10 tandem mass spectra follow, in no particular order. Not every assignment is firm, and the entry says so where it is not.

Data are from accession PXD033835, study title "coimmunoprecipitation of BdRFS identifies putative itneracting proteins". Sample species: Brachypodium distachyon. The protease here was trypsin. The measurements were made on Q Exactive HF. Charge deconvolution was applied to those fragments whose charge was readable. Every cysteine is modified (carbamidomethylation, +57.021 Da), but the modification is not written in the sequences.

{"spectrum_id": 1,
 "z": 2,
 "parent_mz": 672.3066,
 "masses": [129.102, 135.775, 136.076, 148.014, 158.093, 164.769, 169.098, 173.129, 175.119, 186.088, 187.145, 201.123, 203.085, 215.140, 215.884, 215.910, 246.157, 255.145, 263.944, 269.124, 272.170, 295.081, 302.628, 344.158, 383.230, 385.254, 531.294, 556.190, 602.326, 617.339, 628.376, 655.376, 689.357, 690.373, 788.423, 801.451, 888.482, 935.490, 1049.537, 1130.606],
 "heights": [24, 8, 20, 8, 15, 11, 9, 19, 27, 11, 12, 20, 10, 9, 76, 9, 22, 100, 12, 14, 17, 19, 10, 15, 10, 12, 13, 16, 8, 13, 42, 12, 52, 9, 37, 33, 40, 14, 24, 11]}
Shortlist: {"M(+15.99)M(+15.99)NFVSAGVEAR": "99%"}
Annotated peaks: [(158.09, "y1-NH3"), (175.12, "y1"), (246.16, "y2"), (295.08, "b2"), (531.29, "y5"), (556.19, "b4"), (602.33, "y6"), (689.36, "y7"), (788.42, "y8"), (935.49, "y9"), (1049.54, "y10")]

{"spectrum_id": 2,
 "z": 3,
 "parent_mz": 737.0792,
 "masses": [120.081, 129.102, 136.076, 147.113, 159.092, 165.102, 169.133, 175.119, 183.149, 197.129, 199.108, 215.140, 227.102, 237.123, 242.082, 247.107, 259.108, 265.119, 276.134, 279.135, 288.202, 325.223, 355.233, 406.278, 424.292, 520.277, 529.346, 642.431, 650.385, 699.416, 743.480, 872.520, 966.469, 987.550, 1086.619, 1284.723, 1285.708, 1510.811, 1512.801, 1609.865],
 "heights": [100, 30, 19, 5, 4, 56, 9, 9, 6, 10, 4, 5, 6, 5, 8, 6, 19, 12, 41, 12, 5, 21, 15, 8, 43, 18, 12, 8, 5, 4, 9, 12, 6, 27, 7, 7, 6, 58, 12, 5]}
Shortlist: {"FQPVKVPEPTVDETIQILR": "99%"}
Annotated peaks: [(120.08, "Imm-F"), (169.13, "internal PV-CO"), (175.12, "y1"), (197.13, "internal PV"), (199.11, "internal PT"), (215.14, "internal TI"), (227.10, "internal PE"), (259.11, "b2-NH3"), (276.13, "b2"), (288.20, "y2"), (325.22, "internal PVK"), (355.23, "internal IQI"), (424.29, "internal PVKV"), (529.35, "y4"), (642.43, "y5"), (650.39, "internal PVKVPE"), (699.42, "b6"), (743.48, "y6"), (872.52, "y7"), (987.55, "y8"), (1086.62, "y9"), (1284.72, "y11"), (1510.81, "y13"), (1609.87, "y14")]

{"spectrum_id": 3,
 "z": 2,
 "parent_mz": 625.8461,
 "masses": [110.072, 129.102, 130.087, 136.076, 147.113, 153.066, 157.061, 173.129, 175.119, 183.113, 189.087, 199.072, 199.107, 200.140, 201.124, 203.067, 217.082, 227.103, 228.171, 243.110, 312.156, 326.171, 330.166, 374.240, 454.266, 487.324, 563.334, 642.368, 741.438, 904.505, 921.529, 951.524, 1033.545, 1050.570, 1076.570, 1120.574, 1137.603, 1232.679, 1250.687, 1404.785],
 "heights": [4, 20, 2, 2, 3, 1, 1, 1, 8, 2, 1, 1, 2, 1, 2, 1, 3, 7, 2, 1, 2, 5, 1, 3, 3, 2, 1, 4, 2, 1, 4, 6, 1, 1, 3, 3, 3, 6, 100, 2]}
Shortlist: {"ISEYVSQLRR": "90%"}
Annotated peaks: [(136.08, "Imm-Y"), (173.13, "a2"), (175.12, "y1"), (183.11, "b2-H2O"), (201.12, "b2"), (312.16, "b3-H2O"), (330.17, "b3"), (642.37, "y5-NH3"), (741.44, "y6-NH3"), (904.51, "y7-NH3"), (921.53, "y7"), (1033.55, "y8-NH3"), (1050.57, "y8"), (1076.57, "b9"), (1120.57, "y9-NH3"), (1137.60, "y9"), (1250.69, "p")]

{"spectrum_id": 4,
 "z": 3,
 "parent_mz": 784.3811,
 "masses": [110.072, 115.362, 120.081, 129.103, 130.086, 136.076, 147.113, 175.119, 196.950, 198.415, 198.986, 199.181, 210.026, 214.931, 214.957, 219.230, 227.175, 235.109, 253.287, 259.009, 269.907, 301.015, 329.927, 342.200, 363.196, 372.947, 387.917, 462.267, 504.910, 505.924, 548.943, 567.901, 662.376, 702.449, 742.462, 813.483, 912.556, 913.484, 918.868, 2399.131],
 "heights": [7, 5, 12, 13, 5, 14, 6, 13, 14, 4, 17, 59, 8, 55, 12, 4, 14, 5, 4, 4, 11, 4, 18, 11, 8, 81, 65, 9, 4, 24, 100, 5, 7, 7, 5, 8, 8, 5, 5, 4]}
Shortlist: {"LIDFGSTAFDNQEHNSIVSTR": "90%"}
Annotated peaks: [(110.07, "Imm-H"), (120.08, "Imm-F"), (175.12, "y1"), (199.18, "a2"), (227.18, "b2"), (342.20, "b3"), (363.20, "y3"), (462.27, "y4"), (662.38, "y6"), (913.48, "y8")]

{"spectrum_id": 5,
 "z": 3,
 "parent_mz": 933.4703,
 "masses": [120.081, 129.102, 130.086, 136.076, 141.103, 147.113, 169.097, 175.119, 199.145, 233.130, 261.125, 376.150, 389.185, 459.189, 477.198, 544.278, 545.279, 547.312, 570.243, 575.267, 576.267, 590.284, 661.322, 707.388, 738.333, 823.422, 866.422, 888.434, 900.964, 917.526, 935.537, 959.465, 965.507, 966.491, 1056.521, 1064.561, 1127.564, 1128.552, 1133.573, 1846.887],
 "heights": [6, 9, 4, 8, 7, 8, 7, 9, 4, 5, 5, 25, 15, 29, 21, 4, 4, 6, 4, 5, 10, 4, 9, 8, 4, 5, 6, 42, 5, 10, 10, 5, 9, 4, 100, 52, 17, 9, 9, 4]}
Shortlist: {"IQTPTDEVVVPYDTLAPAPEDLDATK": "60%"}
Annotated peaks: [(129.10, "y1-H2O"), (130.09, "y1-NH3"), (136.08, "Imm-Y"), (141.10, "internal AP-CO"), (147.11, "y1"), (169.10, "internal AP"), (199.15, "internal VV"), (233.13, "internal PY-CO"), (261.13, "internal PY"), (376.15, "internal PYD"), (477.20, "internal PYDT"), (547.31, "y5"), (570.24, "internal PEDLD"), (590.28, "internal PYDTL"), (661.32, "internal PYDTLA"), (866.42, "b8-H2O"), (888.43, "y8"), (959.47, "y9"), (965.51, "b9-H2O"), (966.49, "b9-NH3"), (1056.52, "y10"), (1064.56, "b10-H2O"), (1127.56, "y11")]

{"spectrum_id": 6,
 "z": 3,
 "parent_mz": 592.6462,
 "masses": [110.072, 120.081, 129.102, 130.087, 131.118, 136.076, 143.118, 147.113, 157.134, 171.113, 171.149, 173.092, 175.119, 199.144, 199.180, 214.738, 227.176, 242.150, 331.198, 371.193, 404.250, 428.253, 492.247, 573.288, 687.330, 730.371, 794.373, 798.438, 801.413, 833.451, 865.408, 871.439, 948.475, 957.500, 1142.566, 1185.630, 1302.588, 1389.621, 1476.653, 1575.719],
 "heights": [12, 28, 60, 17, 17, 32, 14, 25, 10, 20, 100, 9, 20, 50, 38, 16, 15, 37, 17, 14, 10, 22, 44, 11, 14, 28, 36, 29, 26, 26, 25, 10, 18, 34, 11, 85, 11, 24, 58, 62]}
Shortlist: {"LQELKDAIAGGSTPTM(+15.99)K": "90%"}
Annotated peaks: [(129.10, "y1-H2O"), (130.09, "y1-NH3"), (147.11, "y1"), (242.15, "b2"), (331.20, "y3-CH4SO"), (371.19, "b3"), (428.25, "y4-CH4SO"), (492.25, "y4"), (730.37, "y8-CH4SO"), (794.37, "y8"), (798.44, "b7"), (801.41, "y9-CH4SO"), (865.41, "y9")]

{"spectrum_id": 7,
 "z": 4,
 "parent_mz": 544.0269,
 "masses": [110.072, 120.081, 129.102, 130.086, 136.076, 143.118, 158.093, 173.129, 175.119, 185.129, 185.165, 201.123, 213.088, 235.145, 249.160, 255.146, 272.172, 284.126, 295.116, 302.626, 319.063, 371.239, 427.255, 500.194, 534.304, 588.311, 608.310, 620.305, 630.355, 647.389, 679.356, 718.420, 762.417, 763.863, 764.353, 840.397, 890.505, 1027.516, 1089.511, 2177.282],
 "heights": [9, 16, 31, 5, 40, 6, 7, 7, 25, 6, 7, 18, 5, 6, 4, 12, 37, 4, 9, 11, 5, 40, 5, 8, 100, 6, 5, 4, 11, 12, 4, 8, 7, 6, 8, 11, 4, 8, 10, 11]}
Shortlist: {"KM(+15.99)FPDRHVPDATDIYVPR": "90%"}
Annotated peaks: [(110.07, "Imm-H"), (120.08, "Imm-F"), (136.08, "Imm-Y"), (158.09, "y1-NH3"), (175.12, "y1"), (213.09, "internal PD"), (255.15, "y2-NH3"), (272.17, "y2"), (284.13, "internal PDA"), (371.24, "y3"), (534.30, "y4"), (620.31, "b10++"), (647.39, "y5"), (762.42, "y6"), (763.86, "b13++"), (1027.52, "b8")]

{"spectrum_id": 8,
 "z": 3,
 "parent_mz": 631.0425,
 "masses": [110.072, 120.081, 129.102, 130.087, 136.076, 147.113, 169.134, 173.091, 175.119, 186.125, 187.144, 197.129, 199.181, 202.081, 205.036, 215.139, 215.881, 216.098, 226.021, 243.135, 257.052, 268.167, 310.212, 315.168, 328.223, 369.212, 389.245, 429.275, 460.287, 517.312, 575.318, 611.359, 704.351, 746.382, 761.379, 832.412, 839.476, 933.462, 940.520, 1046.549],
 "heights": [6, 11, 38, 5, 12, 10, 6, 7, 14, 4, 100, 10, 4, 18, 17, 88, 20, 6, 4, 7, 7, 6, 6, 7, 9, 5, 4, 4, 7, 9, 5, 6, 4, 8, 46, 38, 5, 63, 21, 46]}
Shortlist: {"LTLKGKNPVTLDHLSVR": "90%"}
Annotated peaks: [(110.07, "Imm-H"), (175.12, "y1"), (187.14, "a2"), (197.13, "b2-H2O"), (215.14, "b2"), (310.21, "b3-H2O"), (328.22, "b3"), (611.36, "y5"), (839.48, "y7"), (940.52, "y8")]

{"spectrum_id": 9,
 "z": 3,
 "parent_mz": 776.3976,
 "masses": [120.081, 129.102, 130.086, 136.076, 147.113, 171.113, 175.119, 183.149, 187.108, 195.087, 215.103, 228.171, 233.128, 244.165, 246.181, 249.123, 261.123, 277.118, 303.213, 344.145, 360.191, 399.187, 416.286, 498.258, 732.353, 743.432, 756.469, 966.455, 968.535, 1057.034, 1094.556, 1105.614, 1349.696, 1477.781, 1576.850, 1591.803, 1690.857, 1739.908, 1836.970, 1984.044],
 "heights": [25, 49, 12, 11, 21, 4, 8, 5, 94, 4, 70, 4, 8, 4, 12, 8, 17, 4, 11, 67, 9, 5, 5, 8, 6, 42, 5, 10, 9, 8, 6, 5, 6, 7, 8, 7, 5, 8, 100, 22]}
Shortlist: {"DVEFPYVKEDSFKPTEAVVK": "99%"}
Annotated peaks: [(120.08, "Imm-F"), (129.10, "y1-H2O"), (130.09, "y1-NH3"), (136.08, "Imm-Y"), (147.11, "y1"), (171.11, "internal AV"), (187.11, "a2"), (215.10, "b2"), (228.17, "y2-H2O"), (233.13, "internal PY-CO"), (246.18, "y2"), (249.12, "internal EF-CO"), (261.12, "internal PY"), (277.12, "internal EF"), (344.15, "b3"), (360.19, "internal PYV"), (399.19, "internal PTEA"), (416.29, "y4"), (498.26, "internal PTEAV"), (732.35, "internal PYVKED"), (743.43, "y7"), (1057.03, "y18++"), (1105.61, "y10"), (1349.70, "y12"), (1477.78, "y13"), (1576.85, "y14"), (1739.91, "y15"), (1836.97, "y16"), (1984.04, "y17")]

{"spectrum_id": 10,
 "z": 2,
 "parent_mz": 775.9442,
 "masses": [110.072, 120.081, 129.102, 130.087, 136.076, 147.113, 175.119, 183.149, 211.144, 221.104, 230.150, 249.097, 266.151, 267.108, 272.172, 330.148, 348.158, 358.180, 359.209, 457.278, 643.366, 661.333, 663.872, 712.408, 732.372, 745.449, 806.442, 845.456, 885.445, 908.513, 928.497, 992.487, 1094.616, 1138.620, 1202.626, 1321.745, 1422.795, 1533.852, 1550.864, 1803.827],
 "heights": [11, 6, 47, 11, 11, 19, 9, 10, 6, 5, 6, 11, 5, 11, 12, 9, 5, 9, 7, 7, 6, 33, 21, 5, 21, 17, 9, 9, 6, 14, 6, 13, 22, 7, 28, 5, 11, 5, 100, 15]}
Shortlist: {"KTGGISVYPLTSSIK": "90%"}
Annotated peaks: [(129.10, "y1-H2O"), (130.09, "y1-NH3"), (136.08, "Imm-Y"), (147.11, "y1"), (230.15, "b2"), (457.28, "b5"), (643.37, "b7"), (745.45, "y7"), (806.44, "b8"), (908.51, "y8"), (1094.62, "y10"), (1321.75, "y13"), (1422.80, "y14")]